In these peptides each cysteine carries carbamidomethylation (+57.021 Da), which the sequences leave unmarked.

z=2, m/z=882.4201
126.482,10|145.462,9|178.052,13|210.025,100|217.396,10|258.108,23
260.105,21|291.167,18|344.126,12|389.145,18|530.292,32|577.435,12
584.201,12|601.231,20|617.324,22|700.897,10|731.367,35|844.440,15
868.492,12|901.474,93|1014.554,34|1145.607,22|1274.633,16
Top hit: ETMQEMLGINSPAASGK
Match confidence: near certain, 99%
Runners-up: none close
Modifications: none
Formula: C72H122N20O27S2
Precursor mass error: +1.5 ppm
Matched intensity: 64%
Cleavages seen: 8 of 16
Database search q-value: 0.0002
Residues the ladder does not order: E1-Q4, G8-I9, P12-A14, S15-K17
Interpreted peaks: 901.474 [y10] | 731.367 [y8] | 1014.554 [y11] | 530.292 [y6] | 258.108 [int QE] | 617.324 [y7] | 1145.607 [y12] | 260.105 [int MQ] | 601.231 [b5-H2O] | 389.145 [int MQE] | 291.167 [y3] | 1274.633 [y13] | 344.126 [b3-H2O]

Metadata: The study's record names Leishmania tarentolae and Trypanosoma cruzi cruzi. Digestion of the proteins employed trypsin. Analysis was carried out on Q Exactive.